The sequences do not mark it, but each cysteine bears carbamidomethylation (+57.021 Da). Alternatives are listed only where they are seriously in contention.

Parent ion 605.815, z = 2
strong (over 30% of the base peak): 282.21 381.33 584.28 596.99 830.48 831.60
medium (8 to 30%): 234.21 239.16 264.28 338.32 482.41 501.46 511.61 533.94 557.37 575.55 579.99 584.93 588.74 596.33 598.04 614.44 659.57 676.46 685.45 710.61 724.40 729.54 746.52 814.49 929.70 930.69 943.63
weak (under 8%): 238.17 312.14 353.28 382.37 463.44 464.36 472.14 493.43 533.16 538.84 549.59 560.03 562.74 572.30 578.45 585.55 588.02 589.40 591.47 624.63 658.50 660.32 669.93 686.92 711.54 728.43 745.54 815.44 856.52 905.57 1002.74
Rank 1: (+43.01)-THVTNNPGTVK
Reliability: 85%
Competing matches: none in contention
PTMs: carbamylation on the N-terminus | Theoretical neutral mass: 1209.6102 Da | Explained intensity: 48% | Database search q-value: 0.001 | Residues whose order the peaks leave open: P7-K11
Annotation: 501.46 = y5; 729.54 = y7; 830.48 = y8; 929.70 = y9; 533.94 = y10 2+; 282.21 = b2; 381.33 = b3; 482.41 = b4; 596.33 = b5; 264.28 = b2-H2O; 464.36 = b4-H2O; 578.45 = b5-H2O; 353.28 = a3; 596.99 = precursor-H2O 2+; 382.37 = b3 isotope; 831.60 = y8 isotope; 930.69 = y9 isotope

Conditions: Taxonomy: Mus musculus. Enzymatic digestion was performed using trypsin. Instrument = LTQ Orbitrap Elite; fragmentation = CID. Expect fragment mass errors of up to 0.5 m/z.